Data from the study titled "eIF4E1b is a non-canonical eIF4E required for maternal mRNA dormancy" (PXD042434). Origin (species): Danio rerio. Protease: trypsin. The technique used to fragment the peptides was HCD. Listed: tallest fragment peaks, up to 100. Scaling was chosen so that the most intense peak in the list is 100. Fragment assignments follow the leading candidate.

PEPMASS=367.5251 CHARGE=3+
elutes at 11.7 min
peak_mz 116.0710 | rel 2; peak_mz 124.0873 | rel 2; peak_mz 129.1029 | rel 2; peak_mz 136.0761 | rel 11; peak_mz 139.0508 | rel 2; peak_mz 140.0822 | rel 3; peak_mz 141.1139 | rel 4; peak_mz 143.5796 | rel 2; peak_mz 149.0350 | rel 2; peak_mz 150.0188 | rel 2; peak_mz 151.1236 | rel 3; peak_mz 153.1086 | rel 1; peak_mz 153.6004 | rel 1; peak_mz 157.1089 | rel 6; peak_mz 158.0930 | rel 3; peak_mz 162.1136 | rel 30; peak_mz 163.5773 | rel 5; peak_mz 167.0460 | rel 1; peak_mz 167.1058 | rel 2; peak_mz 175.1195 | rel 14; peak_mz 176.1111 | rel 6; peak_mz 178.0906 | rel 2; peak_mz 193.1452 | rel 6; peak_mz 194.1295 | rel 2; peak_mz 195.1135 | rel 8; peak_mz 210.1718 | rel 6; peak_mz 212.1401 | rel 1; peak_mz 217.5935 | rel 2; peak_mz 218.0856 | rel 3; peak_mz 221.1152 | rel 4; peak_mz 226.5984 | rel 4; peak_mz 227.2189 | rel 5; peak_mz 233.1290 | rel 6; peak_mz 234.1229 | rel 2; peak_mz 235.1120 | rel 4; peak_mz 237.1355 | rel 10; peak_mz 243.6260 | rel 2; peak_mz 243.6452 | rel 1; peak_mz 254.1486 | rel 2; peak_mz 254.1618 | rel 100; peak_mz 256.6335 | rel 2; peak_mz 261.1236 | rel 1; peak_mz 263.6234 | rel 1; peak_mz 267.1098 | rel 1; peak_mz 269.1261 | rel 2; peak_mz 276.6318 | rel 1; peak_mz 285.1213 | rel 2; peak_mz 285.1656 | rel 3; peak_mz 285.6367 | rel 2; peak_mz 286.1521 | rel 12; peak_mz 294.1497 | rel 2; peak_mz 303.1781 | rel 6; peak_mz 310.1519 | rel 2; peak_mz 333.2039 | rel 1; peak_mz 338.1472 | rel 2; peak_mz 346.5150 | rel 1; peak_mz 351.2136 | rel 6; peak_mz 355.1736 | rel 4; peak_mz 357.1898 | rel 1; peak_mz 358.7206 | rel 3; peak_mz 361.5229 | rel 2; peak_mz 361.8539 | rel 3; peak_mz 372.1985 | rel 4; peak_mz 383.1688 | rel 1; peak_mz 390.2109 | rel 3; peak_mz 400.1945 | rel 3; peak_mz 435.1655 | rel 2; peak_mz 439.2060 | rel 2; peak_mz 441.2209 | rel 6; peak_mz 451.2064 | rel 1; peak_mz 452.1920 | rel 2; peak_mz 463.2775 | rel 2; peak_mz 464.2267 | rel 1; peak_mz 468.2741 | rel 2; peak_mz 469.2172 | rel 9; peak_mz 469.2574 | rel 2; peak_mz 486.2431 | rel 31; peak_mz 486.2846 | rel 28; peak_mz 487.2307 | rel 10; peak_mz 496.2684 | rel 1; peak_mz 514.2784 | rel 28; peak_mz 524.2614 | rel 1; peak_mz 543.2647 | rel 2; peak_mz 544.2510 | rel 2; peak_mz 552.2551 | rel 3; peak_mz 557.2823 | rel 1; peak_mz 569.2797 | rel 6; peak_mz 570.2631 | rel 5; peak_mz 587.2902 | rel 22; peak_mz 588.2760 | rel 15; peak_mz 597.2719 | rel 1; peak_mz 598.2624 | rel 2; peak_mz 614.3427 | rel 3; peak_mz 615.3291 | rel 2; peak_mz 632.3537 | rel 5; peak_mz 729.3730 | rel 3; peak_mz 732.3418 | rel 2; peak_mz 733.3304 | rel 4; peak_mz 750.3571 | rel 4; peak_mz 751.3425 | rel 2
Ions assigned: 175.1195 -> y1, 303.1781 -> y2, 372.1985 -> y3, 486.2431 -> y4, 243.6260 -> y4²⁺, 587.2902 -> y5, 294.1497 -> y5²⁺, 750.3571 -> y6, 254.1618 -> b2, 351.2136 -> b3, 176.1111 -> b3²⁺, 514.2784 -> b4, 615.3291 -> b5, 729.3730 -> b6, 157.1089 -> y1-H2O, 158.0930 -> y1-NH3, 285.1656 -> y2-H2O, 286.1521 -> y2-NH3, 143.5796 -> y2-NH3²⁺, 355.1736 -> y3-NH3, 178.0906 -> y3-NH3²⁺, 469.2172 -> y4-NH3, 235.1120 -> y4-NH3²⁺, 569.2797 -> y5-H2O, 570.2631 -> y5-NH3, 285.6367 -> y5-NH3²⁺, 732.3418 -> y6-H2O, 733.3304 -> y6-NH3, 464.2267 -> y8-NH3²⁺, 237.1355 -> b2-NH3, 333.2039 -> b3-H2O, 167.1058 -> b3-H2O²⁺, 496.2684 -> b4-H2O, 486.2846 -> a4, 361.5229 -> precursor-H2O³⁺, 361.8539 -> precursor-NH3³⁺, 195.1135 -> int PP, 233.1290 -> int PY-CO, 261.1236 -> int PY, 267.1098 -> int TNS[Dehydrated]-H2O, 285.1213 -> int TNS[Dehydrated], 136.0761 -> imm(Y)
Hits:
- RPPYTNS[Dehydrated]QR: fairly high
Modifications: dehydration on S7; Elemental formula: C47H73N17O14; Backbone bonds with an ion: 7 of 8; Neutral mass: 1099.553 Da